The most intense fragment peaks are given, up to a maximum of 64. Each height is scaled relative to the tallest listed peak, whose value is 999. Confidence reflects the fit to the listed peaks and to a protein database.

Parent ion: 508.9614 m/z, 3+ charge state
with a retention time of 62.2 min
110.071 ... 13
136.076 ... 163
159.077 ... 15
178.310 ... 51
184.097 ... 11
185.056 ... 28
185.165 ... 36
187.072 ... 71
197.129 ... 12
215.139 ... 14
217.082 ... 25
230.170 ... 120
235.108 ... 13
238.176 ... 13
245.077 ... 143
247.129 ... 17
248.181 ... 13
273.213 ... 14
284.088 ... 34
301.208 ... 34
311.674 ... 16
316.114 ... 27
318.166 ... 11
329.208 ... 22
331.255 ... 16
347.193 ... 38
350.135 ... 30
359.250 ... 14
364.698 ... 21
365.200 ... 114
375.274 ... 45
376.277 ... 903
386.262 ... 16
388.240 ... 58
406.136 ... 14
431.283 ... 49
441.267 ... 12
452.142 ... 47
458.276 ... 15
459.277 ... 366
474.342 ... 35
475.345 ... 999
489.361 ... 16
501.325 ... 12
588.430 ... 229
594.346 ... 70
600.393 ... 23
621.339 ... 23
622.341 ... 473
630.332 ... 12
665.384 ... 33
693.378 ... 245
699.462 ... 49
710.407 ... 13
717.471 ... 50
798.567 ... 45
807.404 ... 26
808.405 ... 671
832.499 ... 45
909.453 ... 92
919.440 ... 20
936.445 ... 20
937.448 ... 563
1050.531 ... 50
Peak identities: 376.277 y1, 475.345 y2, 238.176 y2(2+), 588.430 y3, 717.471 y4, 832.499 y5, 301.208 b1, 388.240 b2, 459.277 b3, 622.341 b4, 693.378 b5, 808.405 b6, 937.448 b7, 1050.531 b8, 359.250 y1-NH3, 699.462 y4-H2O, 441.267 b3-H2O, 919.440 b7-H2O, 273.213 a1, 431.283 a3, 594.346 a4, 665.384 a5, 909.453 a7, 159.077 internal SA, 187.072 internal AD, 217.082 internal DE-CO, 235.108 internal AY, 245.077 internal DE, 316.114 internal ADE, 350.135 internal YAD, 136.076 immonium Y, 230.170 cleaved tag
Rank 1: [+229.1629]-ASAYADELVK[+229.1629]
ID confidence: almost certain, 99%
Not ruled out: none close
PTMs: a TMT 6/10/11-plex tag on the N-terminus and a TMT 6/10/11-plex tag on K10
Formula: C63[13C]8H115N13[15N]2O21
Calculated monoisotopic mass: 1523.8601 Da
Intensity explained: 87%
Precursor neutral mass: 1523.862 Da
Order taken from the database: none

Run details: This sample is of Arabidopsis thaliana origin. Experimental condition: strain: Col-4; material: seedlings; genotype: wild type; medium: half-strength Murashige and Skoog, 1% sucrose, agar; fraction: 5. The peptides result from digestion with trypsin. The instrument in this experiment was Orbitrap Fusion Lumos; ions were fragmented by HCD.